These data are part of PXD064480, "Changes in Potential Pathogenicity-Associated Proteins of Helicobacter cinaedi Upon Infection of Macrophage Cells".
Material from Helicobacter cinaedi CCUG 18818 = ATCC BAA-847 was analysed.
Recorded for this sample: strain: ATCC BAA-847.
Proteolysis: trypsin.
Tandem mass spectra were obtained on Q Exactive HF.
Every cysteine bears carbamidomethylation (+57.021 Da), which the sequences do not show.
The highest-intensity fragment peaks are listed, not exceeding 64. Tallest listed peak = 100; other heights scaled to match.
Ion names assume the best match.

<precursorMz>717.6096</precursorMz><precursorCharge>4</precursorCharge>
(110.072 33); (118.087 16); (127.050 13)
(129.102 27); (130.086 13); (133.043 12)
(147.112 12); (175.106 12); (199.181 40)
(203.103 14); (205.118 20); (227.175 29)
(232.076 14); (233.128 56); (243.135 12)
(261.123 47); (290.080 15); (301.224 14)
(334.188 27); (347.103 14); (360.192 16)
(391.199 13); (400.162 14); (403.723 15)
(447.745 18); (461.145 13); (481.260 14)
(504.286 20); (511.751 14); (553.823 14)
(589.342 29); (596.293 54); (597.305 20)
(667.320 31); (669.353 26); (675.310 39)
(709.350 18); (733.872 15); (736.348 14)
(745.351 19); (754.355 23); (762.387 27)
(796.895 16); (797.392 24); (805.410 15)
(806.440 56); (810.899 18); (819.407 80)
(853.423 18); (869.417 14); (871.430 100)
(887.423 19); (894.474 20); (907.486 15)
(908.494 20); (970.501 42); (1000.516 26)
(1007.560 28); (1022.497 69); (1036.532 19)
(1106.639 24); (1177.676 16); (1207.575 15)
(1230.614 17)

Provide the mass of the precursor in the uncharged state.
2866.409 Da, calculated as (m/z − 1.00728) × 4.

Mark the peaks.
y1	118.087
y2	205.118
y6	675.310
y8	871.430
y9	970.501
y11	1230.614
b2	203.103
b7++	391.199
b8	894.474
b8++	447.745
b9	1007.560
b9++	504.286
b10	1106.639
b10++	553.823
b11	1177.676
b11++	589.342
b12++	669.353
b13++	733.872
b14++	762.387
b15++	819.407
y8-H2O	853.423
b15-NH3++	810.899
a2	175.106
int II-CO	199.181
int II	227.175
int AC	232.076
int PY-CO	233.128
int PY	261.123
int CE	290.080
int PVH	334.188
int CEG	347.103
int PYV	360.192
int HFD	400.162
int CEGN	461.145
int PVHFDA	667.320
H immonium	110.072
C(cam) immonium	133.043

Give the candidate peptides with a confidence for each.
1) TTQANKHIIVACEGNPYVPVHFDASV, 0.99
Another precursor seems to contribute: GLM(ox)AKPDGTIIETPITSNFK [z=3] - y1 147.112, y7 806.440, y8 907.486, b10 1000.516, y9 1036.532